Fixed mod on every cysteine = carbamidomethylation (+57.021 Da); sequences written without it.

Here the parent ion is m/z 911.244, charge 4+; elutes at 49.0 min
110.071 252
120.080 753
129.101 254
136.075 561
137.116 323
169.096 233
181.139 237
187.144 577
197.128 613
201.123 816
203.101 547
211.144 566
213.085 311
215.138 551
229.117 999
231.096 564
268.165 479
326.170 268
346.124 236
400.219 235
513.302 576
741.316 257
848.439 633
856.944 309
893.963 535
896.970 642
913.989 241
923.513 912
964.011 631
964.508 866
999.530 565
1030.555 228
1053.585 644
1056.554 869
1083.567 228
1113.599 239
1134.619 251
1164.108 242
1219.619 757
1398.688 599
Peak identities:
- 856.944: y15++
- 964.011: y17++ +TI
- 999.530: y18++ +A
- 1056.554: y19++ +N
- 215.138: b2+ +LT
- 513.302: b5+ +AQV
- 129.101: y1-H2O+
- 201.123: y2-NH3+
- 848.439: y15-NH3++
- 197.128: b2-H2O+
- 268.165: b3-H2O+
- 1083.567: b11-H2O+
- 187.144: a2+
- 400.219: internal TAQV
- 964.508: y17++ iso1
Possible peptides:
  LTAQVASLTSELTTLNATIQQQDQELAGLKQQAK via the M+1 peak, 60%

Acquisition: The analysed material came from Homo sapiens. Experimental condition: material: primary proximal tubular epithelial cells; method: SILAC spike-in (heavy reference), Q Exactive. Which fragmentation method? HCD.